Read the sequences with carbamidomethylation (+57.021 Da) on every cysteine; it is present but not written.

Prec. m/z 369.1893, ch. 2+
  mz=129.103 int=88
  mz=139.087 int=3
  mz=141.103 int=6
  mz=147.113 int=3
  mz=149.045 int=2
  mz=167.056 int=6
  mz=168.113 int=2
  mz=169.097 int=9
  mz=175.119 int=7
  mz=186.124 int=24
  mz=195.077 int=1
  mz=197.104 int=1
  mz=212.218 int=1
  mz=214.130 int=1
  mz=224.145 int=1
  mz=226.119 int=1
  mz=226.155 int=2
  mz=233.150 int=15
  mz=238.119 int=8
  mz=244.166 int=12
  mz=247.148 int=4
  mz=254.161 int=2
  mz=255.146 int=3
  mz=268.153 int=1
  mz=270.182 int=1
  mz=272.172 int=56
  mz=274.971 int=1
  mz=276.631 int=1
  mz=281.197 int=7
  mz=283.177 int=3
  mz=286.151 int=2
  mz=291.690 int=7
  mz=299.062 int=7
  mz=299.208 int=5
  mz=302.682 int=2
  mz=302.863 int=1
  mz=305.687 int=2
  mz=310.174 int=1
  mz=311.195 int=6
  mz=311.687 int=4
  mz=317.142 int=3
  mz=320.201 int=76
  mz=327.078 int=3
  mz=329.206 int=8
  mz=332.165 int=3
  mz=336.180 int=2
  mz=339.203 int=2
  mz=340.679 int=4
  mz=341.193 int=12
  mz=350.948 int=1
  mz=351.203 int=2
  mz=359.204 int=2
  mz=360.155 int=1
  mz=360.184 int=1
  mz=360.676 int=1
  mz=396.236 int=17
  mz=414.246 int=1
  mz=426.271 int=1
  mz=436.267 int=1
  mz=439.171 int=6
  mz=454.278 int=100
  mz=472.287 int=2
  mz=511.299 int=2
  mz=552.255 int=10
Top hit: SHGPSPR - 0.90
Modified residues: none | Calculated mass: 736.3616 Da | Precursor mass error: +3.3 ppm | Backbone bonds with an ion: 3 of 6 | Residues whose order the peaks leave open: S1-P4
Matched peaks: 175.119: y1, 197.104: a2, 254.161: y2-H2O, 255.146: y2-NH3, 272.172: y2, 341.193: y3-H2O, 359.204: y3, 360.184: precursor-H2O²⁺, 360.676: precursor-NH3²⁺

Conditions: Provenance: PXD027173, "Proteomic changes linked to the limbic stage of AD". Sample source (organism): Homo sapiens. Sample conditions: material: brain tissue, entorhinal cortex; clinical group: Alzheimer's disease (Braak stage III-IV); extract: Fe(III)-IMAC phosphopeptide enrichment. Peptides were produced with trypsin as the protease. The instrument was Q Exactive HF, and the fragmentation method was HCD.